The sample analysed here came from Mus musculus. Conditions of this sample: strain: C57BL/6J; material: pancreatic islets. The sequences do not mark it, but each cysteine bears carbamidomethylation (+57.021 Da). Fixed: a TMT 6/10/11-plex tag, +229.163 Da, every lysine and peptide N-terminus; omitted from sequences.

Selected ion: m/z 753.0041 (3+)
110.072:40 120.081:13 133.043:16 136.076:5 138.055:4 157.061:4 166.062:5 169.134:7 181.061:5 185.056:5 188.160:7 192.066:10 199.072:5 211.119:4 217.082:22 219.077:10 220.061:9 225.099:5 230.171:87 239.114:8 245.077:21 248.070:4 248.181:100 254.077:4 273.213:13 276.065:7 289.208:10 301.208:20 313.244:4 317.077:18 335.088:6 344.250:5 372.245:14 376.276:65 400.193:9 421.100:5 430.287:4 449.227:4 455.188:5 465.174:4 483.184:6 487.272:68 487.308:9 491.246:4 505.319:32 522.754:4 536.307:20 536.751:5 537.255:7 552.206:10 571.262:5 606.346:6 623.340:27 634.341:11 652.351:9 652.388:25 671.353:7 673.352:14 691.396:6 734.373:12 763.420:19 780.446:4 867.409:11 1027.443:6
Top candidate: N(+0.98)ETHSICSACDESCK
P(correct): 99%
Also possible: none in contention
Mods: deamidation on N1
Molecular formula: C83[13C]8H147N23[15N]2O35S3
Theoretical neutral mass: 2255.9863 Da
Matched intensity: 33%
Protein: Protein disulfide isomerase Creld2 (Creld2, Q9CYA0)
Position in protein: 188-202
Species: Mus musculus
Neutral mass: 2255.990 Da
Residues the ladder does not order: N1-S5, I6-C7, S8-A9, D11-E12
Assignments: 230.171 tag ion, 376.276 y1, 110.072 imm(H), 623.340 y3, 536.307 y2, 133.043 imm(C(cam)), 734.373 y4-18, 867.409 y5, 400.193 b5^2, 1027.443 y6, 571.262 b8-18^2, 536.751 b7^2, 455.188 internal-ETHS